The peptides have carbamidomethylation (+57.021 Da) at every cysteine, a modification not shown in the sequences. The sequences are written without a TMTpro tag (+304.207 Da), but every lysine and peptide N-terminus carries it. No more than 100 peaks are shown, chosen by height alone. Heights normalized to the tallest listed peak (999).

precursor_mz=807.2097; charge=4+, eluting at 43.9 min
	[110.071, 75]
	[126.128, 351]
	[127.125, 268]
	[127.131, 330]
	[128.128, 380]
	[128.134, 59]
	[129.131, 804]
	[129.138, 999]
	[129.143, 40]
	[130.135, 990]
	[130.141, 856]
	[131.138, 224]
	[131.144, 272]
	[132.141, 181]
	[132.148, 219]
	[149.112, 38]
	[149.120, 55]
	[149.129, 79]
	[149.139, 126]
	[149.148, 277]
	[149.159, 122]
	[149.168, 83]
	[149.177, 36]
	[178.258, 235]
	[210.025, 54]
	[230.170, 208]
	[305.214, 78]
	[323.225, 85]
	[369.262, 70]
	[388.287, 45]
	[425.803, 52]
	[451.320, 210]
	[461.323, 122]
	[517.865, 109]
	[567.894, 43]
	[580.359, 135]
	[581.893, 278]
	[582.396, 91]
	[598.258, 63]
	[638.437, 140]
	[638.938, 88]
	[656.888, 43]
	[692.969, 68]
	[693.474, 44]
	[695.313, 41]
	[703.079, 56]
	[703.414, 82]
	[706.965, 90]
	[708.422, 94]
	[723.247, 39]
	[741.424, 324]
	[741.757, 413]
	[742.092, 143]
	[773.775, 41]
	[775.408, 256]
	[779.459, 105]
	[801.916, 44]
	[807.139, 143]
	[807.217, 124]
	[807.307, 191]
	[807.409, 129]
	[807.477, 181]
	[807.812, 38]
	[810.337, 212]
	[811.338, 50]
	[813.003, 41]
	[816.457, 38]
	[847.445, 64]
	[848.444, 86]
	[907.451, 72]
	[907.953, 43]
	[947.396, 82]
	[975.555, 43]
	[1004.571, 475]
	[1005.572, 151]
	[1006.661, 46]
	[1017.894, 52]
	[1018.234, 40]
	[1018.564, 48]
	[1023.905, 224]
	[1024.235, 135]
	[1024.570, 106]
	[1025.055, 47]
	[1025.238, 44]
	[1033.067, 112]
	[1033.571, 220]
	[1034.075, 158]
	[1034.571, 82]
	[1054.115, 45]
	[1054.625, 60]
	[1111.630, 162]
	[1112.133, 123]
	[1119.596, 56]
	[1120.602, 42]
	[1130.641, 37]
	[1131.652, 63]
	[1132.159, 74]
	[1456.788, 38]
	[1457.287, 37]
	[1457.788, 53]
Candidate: KLALQLHPDRNPDDPQAQEK
Est. probability: 99%
Next best: none found
Mods: only the fixed ones; Elemental formula: C123[13C]21H236N34[15N]6O42; Mass error: +0.3 ppm; Matched intensity: 67%; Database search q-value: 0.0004; Organism: Mus musculus
Ions assigned:
451.320,y1
580.359,y2
708.422,y3
779.459,y4
1004.571,y6
1119.596,y7
907.451,y13(2+)
369.262,b1(2+)
425.803,b2(2+)
461.323,b3(2+)
517.865,b4(2+)
581.893,b5(2+)
638.437,b6(2+)
706.965,b7(2+)
813.003,b9(2+)
1054.115,b13(2+)
703.079,b13(3+)
1111.630,b14(2+)
741.424,b14(3+)
773.775,b15(3+)
816.457,b16(3+)
695.313,PDRNPD internal
110.071,Imm-H
305.214,whole tag
126.128,reporter ion
127.125,reporter ion
127.131,reporter ion
128.128,reporter ion
128.134,reporter ion
129.131,reporter ion
129.138,reporter ion
129.143,reporter ion
130.135,reporter ion
130.141,reporter ion
131.138,reporter ion
131.144,reporter ion
132.141,reporter ion
132.148,reporter ion
582.396,b5(2+) 13C
638.938,b6(2+) 13C
703.414,b13(3+) 13C
741.757,b14(3+) 13C
742.092,b14(3+) 13C2
907.953,y13(2+) 13C
1005.572,y6 13C
1054.625,b13(2+) 13C
1112.133,b14(2+) 13C
1120.602,y7 13C

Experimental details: In terms of species, the sample is from Mus musculus. Sample conditions: material: heart. enzyme=trypsin. Fragmentation by HCD; spectra measured on Orbitrap Fusion Lumos.